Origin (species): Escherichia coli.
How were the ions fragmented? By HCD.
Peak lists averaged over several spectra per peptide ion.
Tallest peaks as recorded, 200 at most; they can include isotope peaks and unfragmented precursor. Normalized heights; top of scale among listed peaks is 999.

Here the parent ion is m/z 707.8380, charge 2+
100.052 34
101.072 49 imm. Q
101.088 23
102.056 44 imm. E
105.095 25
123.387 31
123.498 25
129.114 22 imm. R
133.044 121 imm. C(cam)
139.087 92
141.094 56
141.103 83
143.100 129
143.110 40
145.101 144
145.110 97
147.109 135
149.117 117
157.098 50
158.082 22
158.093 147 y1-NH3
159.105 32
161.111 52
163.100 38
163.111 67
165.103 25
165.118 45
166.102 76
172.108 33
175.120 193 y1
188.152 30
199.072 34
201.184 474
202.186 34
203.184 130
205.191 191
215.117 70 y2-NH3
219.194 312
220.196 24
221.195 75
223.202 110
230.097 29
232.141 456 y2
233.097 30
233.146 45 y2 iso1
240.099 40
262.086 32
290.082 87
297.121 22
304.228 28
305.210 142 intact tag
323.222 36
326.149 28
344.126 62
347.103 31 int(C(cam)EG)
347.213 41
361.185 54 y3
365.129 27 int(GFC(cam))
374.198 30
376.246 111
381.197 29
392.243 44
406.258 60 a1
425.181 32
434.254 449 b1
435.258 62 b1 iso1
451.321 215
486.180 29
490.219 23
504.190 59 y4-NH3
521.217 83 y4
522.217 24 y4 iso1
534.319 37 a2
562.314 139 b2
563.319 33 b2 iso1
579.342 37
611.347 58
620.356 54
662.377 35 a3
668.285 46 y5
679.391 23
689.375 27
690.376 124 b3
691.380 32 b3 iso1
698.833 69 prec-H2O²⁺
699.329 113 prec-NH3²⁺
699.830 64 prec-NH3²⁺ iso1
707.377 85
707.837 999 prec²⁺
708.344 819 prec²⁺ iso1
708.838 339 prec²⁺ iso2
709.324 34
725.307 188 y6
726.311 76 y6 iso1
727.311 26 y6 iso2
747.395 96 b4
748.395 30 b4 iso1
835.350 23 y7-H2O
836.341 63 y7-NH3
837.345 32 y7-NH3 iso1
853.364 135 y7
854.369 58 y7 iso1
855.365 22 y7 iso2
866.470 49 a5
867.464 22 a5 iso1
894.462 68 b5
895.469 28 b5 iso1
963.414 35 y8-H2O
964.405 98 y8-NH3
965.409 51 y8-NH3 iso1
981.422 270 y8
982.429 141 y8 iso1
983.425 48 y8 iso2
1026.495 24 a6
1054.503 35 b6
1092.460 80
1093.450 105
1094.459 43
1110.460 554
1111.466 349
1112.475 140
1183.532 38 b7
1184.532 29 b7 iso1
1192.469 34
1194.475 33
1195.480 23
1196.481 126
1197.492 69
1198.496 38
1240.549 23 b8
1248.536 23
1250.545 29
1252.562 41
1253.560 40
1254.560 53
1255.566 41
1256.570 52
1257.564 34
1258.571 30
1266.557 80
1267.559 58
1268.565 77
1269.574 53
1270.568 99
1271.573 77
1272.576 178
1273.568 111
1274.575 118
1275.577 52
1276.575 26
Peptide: (itraq8)-EQQGFC(cam)EGR
Confidence: 99%
Other contenders: none close
Modifications: an iTRAQ 8-plex tag on the N-terminus and carbamidomethylation on C6; Explained intensity: 49%; Protein: Transcription elongation factor GreA (greA, P0A6W5); Position in protein: 53-61; Order not shown by the fragments: none